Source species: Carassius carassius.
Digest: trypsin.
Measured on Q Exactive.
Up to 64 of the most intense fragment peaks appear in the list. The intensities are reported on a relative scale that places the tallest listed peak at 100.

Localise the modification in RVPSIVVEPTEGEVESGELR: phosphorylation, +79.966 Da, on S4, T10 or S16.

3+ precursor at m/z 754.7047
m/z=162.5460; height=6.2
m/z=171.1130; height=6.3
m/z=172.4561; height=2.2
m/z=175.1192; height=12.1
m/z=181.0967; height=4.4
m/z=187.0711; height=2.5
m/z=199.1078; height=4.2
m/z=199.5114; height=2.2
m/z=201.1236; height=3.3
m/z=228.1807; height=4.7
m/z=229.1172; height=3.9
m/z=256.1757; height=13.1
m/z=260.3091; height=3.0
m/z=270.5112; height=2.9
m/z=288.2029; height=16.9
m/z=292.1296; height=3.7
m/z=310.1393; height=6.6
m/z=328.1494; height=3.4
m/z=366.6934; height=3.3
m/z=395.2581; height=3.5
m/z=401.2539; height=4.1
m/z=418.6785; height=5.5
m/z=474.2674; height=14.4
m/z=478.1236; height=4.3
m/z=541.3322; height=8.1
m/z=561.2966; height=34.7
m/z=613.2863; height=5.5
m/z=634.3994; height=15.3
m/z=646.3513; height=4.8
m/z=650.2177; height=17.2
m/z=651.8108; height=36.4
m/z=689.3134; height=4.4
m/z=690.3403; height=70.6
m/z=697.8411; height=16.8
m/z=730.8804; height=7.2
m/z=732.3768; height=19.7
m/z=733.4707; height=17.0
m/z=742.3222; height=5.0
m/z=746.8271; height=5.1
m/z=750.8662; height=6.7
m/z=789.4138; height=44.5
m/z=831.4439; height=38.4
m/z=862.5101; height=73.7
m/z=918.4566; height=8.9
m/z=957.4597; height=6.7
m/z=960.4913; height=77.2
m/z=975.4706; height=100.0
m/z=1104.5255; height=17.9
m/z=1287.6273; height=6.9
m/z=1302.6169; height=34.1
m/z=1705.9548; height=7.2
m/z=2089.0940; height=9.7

The modified residue is S4: RVPS(+79.97)IVVEPTEGEVESGELR. The assignment to S4 agrees with y12²⁺ at 651.8108, b7 at 831.4439 and b8 at 960.4913, while the assignment to T10 does not. y6 at 690.3403, b8 at 960.4913 and y9 at 975.4706: consistent with S4, not with S16.

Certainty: 99%
Interpreted peaks:
ion	m/z
int(PT-CO)	171.1130
y1	175.1192
int(PT-H2O)	181.0967
int(EG)	187.0711
int(PT)	199.1078
int(VE-CO)	201.1236
a2	228.1807
int(VE)	229.1172
b2	256.1757
y2	288.2029
int(EPT-H2O)	310.1393
int(EPT)	328.1494
b6²⁺	366.6934
y4	474.2674
y5	561.2966
int(PTEGEV)	613.2863
b6-H3PO4	634.3994
y12²⁺	651.8108
y6	690.3403
b6	732.3768
b7-H3PO4	733.4707
y7	789.4138
b7	831.4439
b8-H3PO4	862.5101
y8	918.4566
y9-H2O	957.4597
b8	960.4913
y9	975.4706
y10	1104.5255
b11	1287.6273
y12	1302.6169